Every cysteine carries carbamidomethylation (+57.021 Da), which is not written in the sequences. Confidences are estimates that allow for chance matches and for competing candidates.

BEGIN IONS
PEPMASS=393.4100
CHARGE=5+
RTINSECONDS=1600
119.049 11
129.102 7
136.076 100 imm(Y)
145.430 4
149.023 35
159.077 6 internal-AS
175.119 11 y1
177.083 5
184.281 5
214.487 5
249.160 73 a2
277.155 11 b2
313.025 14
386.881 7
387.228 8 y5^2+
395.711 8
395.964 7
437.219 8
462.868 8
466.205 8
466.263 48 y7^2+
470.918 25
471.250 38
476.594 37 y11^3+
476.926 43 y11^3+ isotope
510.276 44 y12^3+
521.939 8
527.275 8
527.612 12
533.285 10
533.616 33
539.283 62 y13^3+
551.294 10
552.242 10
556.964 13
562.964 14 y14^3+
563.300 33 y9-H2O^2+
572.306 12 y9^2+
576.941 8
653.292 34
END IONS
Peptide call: YIASTQRPDGTWRKQR
Match probability: 0.99
Elemental formula: C85H135N29O25; Calculated monoisotopic mass: 1962.0184 Da; Precursor error: -2.4 ppm; Intensity explained: 59%; Backbone bonds with an ion: 8 of 15; Source protein: Partner of Y14 and mago (PYM1, Q9BRP8); Position in protein: 15-30; Neutral mass: 1962.014 Da; Order not fixed by the main ion series: Y1-I2, Q6-R7, P8-D9, G10-T11, W12-Q15

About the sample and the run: Biological source: Homo sapiens. enzyme=trypsin. Dissociation method: HCD.